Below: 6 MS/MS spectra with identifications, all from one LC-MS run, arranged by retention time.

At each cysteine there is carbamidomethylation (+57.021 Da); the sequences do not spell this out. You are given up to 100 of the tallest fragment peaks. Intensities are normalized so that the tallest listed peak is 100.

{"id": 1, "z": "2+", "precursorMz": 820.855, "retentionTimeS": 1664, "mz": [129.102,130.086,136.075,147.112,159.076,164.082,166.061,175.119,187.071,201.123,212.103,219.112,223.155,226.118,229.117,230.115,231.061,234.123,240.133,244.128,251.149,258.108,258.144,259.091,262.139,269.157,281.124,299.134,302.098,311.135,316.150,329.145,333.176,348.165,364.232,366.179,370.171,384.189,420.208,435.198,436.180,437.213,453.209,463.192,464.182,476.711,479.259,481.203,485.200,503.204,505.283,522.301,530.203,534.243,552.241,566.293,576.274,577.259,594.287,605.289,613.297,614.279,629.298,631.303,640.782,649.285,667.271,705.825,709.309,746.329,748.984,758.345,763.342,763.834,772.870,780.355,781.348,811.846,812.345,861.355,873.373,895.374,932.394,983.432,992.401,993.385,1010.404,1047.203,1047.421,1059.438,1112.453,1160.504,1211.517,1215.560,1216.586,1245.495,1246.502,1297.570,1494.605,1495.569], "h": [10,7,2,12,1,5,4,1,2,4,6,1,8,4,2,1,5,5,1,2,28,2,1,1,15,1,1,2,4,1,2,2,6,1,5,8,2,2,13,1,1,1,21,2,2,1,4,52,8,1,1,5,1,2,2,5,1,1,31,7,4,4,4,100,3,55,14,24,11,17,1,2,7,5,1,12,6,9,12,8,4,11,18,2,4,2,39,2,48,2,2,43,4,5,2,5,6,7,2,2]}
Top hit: N[Deamidated]DIHLDADDPNSADK (prob. 99%)
Organism: Homo sapiens
Assigned peaks:
ion	m/z
y6	631.303
y12++	649.285
b4	481.203
y10	1047.421
y11	1160.504
b9	1010.404
b5	594.287
internal IH	251.149
y13++	705.825
a4	453.209
y9	932.394
y7	746.329
y2	262.139
y4	420.208
y1	147.112
parent-NH3++	812.345
b7	780.355
b8	895.374
b6	709.309
y1-H2O	129.102
parent-H2O++	811.846
internal IH-CO	223.155
y8	861.355
internal PNSAD	485.200
internal DIH	366.179
y14++	763.342
y12	1297.570
y1-NH3	130.086
y3	333.176
internal PN	212.103
a5	566.293
b2	231.061
internal IHL	364.232
y6-H2O	613.297
internal DIHL	479.259
y6-NH3	614.279
b9-H2O	992.401
internal DAD	302.098
internal DI-CO	201.123
internal PNS	299.134
b14	1494.605
b9-NH3	993.385
b4-H2O	463.192
internal DA	187.071
y2-H2O	244.128
a3	316.150
internal PNSA	370.171
internal DI	229.117
b5-H2O	576.274
b5-NH3	577.259
internal SA	159.076
internal PNS-H2O	281.124
internal HLDA	437.213

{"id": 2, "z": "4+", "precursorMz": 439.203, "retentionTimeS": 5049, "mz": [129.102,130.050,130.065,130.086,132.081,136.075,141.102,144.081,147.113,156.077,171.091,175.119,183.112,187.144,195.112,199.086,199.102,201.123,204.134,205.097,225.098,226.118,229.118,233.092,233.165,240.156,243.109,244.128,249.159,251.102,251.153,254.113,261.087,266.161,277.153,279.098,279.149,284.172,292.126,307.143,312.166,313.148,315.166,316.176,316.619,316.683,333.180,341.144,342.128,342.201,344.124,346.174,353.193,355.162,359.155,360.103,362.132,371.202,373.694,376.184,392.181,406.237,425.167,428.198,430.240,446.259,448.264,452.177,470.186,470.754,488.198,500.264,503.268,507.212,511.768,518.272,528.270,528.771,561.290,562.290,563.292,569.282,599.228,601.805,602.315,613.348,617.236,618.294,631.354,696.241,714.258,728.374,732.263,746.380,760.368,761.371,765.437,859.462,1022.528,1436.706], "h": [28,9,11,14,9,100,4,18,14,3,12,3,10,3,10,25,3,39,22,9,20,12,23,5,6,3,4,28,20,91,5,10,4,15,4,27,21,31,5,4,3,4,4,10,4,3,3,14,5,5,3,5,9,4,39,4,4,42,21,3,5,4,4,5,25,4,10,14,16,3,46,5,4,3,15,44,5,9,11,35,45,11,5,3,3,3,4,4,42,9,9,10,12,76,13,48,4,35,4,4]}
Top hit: KDDEEN[Deamidated]YLDLFSHK (prob. 99%)
Organism: Homo sapiens
Assigned peaks:
ion	m/z
imm. Y	136.075
internal N[Deamidated]Y-CO	251.102
y6	746.380
b4	488.198
y4	518.272
y5	631.354
y3	371.202
internal LD-CO	201.123
b3	359.155
y7	859.462
y2	284.172
y1-H2O	129.102
b2	244.128
internal N[Deamidated]Y	279.098
y7++	430.240
internal LD	229.118
y6++	373.694
internal YL-CO	249.159
internal SH	225.098
b4-H2O	470.186
y2-H2O	266.161
y8++	511.768
y1	147.113
y1-NH3	130.086
b3-H2O	341.144
b2-H2O	226.118
b6	732.263
y9++	569.282
y6-H2O	728.374
b6-H2O	714.258
y3-H2O	353.193
b5-H2O	599.228
internal LDL	342.201
internal N[Deamidated]YL	392.181
y4-H2O	500.264
b3-NH3	342.128
internal YL	277.153
b5	617.236
y8	1022.528
internal DDE	360.103
y5-H2O	613.348
internal DLF	376.184

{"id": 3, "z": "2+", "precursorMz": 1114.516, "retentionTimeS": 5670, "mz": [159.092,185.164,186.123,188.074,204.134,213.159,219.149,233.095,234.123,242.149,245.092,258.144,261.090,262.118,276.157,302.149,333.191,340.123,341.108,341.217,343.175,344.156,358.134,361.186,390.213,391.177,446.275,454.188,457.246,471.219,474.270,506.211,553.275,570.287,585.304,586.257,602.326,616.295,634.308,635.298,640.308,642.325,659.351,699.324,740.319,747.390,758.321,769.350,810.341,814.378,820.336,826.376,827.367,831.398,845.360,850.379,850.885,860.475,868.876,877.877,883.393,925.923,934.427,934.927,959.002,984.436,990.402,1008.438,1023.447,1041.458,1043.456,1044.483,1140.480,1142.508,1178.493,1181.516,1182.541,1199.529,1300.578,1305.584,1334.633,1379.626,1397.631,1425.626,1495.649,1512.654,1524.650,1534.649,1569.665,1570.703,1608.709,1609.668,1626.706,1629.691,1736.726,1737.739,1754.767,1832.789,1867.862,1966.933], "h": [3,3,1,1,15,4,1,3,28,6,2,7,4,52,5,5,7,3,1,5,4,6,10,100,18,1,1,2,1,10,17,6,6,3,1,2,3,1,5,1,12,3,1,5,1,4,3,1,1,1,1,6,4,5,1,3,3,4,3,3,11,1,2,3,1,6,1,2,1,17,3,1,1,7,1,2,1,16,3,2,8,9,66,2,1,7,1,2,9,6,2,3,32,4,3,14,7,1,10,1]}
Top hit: NFVIQGGDPTGTGTGGESYWGK (prob. 99%)
Organism: Homo sapiens
Assigned peaks:
ion	m/z
b3	361.186
y14	1397.631
b2	262.118
y17	1626.706
a2	234.123
y3	390.213
b4	474.270
y10	1041.458
y12	1199.529
y2	204.134
y18-NH3	1737.739
y5	640.308
y8	883.393
y19	1867.862
internal QGGD	358.134
y16	1569.665
y14-H2O	1379.626
y15	1512.654
y18	1754.767
y11	1142.508
a3	333.191
y4	553.275
y7	826.376
b17-H2O	1570.703
internal IQ	242.149
b3-NH3	344.156
y9	984.436
b8	831.398
internal VIQ	341.217
y14++	699.324
internal VI	213.159
b3-H2O	343.175
y13	1300.578
imm. W	159.092
internal VI-CO	185.164
b5	602.326
y18++	877.877
y17-NH3	1609.668
b6-NH3	642.325
y19++ isotope	934.927
y18-H2O++	868.876
b2-NH3	245.092
y19++	934.427
y12-H2O	1181.516
y6	769.350
y2-H2O	186.123
b8-NH3	814.378
b6	659.351
b5-NH3	585.304
b4-NH3	457.246
y10-H2O	1023.447
y19-NH3++	925.923
a4	446.275

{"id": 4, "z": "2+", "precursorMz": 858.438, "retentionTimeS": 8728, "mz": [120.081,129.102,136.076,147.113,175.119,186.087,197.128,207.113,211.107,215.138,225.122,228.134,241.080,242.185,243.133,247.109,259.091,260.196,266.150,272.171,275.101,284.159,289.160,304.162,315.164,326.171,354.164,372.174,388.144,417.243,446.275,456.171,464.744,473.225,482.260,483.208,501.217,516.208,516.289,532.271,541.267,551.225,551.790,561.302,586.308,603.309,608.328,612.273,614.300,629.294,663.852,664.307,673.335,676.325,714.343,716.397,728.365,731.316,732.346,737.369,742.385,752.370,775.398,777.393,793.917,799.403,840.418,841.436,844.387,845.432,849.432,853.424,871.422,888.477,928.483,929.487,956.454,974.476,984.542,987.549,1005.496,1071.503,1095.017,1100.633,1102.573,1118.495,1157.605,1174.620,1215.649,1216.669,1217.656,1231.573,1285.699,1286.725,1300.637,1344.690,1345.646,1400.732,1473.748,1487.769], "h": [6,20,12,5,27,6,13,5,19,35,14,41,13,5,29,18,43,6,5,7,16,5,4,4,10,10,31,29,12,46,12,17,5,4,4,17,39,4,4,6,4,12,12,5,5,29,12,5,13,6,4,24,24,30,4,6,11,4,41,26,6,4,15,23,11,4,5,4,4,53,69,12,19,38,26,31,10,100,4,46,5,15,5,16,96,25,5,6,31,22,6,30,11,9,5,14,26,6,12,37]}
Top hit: ELEELKEIEADLER (prob. 99%)
Organism: Homo sapiens
Assigned peaks:
ion	m/z
y8	974.476
y9	1102.573
parent-H2O++	849.432
y7	845.432
y3	417.243
internal EE	259.091
y6	732.346
b4	501.217
a2	215.138
y10	1215.649
b3-H2O	354.164
y5	603.309
b3	372.174
b2	243.133
y1	175.119
y12++	737.369
b4-H2O	483.208
b2-H2O	225.122
y11	1344.690
internal EE-H2O	241.080
b5	614.300
y12	1473.748
y9++	551.790
b7-H2O	853.424
y10++	608.328
y12-H2O++	728.365
y13++	793.917
y8-H2O	956.454
y4	532.271
b6	742.385
internal LK	242.185
a5	586.308
a4	473.225
y11-H2O++	663.852
y6-H2O	714.343
y2	304.162

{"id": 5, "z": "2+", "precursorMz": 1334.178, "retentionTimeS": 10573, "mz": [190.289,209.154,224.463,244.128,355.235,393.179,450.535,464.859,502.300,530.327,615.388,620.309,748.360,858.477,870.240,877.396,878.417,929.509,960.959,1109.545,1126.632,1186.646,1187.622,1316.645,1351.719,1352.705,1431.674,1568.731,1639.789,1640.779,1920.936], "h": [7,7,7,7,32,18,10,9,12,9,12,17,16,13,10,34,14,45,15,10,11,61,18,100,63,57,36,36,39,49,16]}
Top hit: LLQFLDQAVAHDPQTLEQNIMDK (prob. 99%)
Organism: Homo sapiens
Assigned peaks:
ion	m/z
y11	1316.645
b12	1351.719
y14 isotope	1640.779
b8	929.509
y14	1639.789
y12	1431.674
y13	1568.731
y7	877.396
b3	355.235
y3	393.179
y5	620.309
y6	748.360
y17-NH3	1920.936
y17-NH3++	960.959
b7	858.477
b5	615.388
b4	502.300
y2-H2O	244.128

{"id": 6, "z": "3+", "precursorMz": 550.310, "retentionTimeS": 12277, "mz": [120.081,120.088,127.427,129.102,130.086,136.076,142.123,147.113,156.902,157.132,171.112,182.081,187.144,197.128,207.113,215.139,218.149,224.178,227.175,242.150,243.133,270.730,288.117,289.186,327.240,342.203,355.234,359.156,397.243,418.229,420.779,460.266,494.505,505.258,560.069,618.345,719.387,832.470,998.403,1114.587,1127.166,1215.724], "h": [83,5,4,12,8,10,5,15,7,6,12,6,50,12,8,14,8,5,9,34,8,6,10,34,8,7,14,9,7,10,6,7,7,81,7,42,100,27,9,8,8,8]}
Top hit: LGALLDSFITISEAAK (prob. 99%)
Organism: Homo sapiens
Assigned peaks:
ion	m/z
y7	719.387
imm. F	120.081
y5	505.258
internal IT-CO	187.144
y6	618.345
b3	242.150
y3	289.186
y8	832.470
y1	147.113
internal IT	215.139
b4	355.234
internal IT-H2O	197.128
b2	171.112
y1-H2O	129.102
y4	418.229
internal SEA	288.117
internal LL	227.175
internal SEAA	359.156
y1-NH3	130.086
a4	327.240
y2	218.149
internal LLD	342.203

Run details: The sample is from Homo sapiens. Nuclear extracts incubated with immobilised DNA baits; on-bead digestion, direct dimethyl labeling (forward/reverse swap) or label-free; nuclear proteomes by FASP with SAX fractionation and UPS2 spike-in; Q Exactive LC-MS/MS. Experimental condition: strain: K562; treatment: none (nuclear proteome); extract: nuclear extract, FASP digest; method: label-free, SAX fractionation; fraction: SAX pH 3. Proteins were cut into peptides with trypsin. Method used for fragmentation: HCD.